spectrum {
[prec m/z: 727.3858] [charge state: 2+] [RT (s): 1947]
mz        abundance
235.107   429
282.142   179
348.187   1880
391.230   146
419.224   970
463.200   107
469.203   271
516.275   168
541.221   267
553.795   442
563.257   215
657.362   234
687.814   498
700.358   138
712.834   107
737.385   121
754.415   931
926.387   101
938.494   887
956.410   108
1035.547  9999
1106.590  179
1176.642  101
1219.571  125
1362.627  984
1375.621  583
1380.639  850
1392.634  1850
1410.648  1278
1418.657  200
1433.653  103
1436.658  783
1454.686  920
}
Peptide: SFIAPPSPPLSQGR [0.90]
Modified residues: none
Chemical formula: C66H104N18O19
Calculated mass: 1452.7725 Da
Precursor error: -10.6 ppm
Share of listed intensity explained: 64%
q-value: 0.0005
From protein: Laccase BP76 (A0A0S3AND7)
Residues: 473-486
Precursor neutral mass: 1452.757 Da
Residues the ladder does not order: S1-F2, P6-S7, P9-R14
Assigned peaks: y10 (1035.547); b3 (348.187); b4 (419.224); y7 (754.415); y9 (938.494); y11++ (553.795); b2 (235.107); y6 (657.362); internal PPS (282.142); y11 (1106.590); b5 (516.275); a4 (391.230); b7 (700.358); y7-NH3 (737.385)

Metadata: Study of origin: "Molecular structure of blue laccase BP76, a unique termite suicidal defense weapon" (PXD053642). The sample was prepared from Neocapritermes taracua. The proteins were cleaved with trypsin. Data were collected on timsTOF SCP.